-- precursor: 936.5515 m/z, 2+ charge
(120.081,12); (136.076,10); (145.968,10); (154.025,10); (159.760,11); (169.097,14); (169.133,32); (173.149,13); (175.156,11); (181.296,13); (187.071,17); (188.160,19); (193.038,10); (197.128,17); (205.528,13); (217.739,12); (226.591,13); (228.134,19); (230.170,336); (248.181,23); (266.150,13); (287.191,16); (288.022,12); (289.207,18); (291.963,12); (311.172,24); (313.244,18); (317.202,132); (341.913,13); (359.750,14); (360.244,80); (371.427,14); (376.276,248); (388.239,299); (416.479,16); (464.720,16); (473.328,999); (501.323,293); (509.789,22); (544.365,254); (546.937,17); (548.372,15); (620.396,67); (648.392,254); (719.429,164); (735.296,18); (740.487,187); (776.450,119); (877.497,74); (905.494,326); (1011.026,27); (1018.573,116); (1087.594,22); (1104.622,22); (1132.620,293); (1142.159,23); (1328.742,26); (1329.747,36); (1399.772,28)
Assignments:
mz,ion
473.328,y2
230.170,tag ion
905.494,b7
388.239,b2
1132.620,b9
501.323,b3
648.392,b4
544.365,y3
376.276,y1
740.487,y5
719.429,b5
317.202,b1
776.450,b6
1018.573,b8
360.244,a2
877.497,a7
620.396,a4
1329.747,b11 iso1
169.133,internal PV-CO
1399.772,b12
1328.742,b11
311.172,internal NPV
1104.622,a9
228.134,internal LN
289.207,a1
197.128,internal PV
187.071,internal GE
169.097,internal AP
120.081,imm. F
Matches: {"(tmt)-SALFAGELNPVAPK(tmt)": "99%"}
Modifications: a TMT 6/10/11-plex tag on the N-terminus and a TMT 6/10/11-plex tag on K14 | Chemical formula: C81[13C]8H144N18[15N]2O23 | Theoretical neutral mass: 1871.0922 Da | Error: -2.0 ppm | Explained intensity: 91% | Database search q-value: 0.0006 | Measured neutral mass: 1871.088 Da | Termini: one end was not made by the enzyme | Residues the ladder does not order: P10-V11

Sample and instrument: Sample origin: Homo sapiens. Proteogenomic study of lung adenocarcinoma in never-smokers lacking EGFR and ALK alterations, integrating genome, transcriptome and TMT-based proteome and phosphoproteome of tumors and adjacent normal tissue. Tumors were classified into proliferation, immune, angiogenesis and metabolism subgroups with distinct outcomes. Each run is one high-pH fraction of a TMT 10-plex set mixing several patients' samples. Conditions of this sample: material: lung tissue; clinical group: never-smoker lung adenocarcinoma without EGFR or ALK alteration; extract: tryptic peptides, high-pH reversed-phase fraction, global proteome; fraction: 12. Enzyme used for proteolysis: trypsin. For these measurements the instrument was Q Exactive and fragmentation was done by HCD.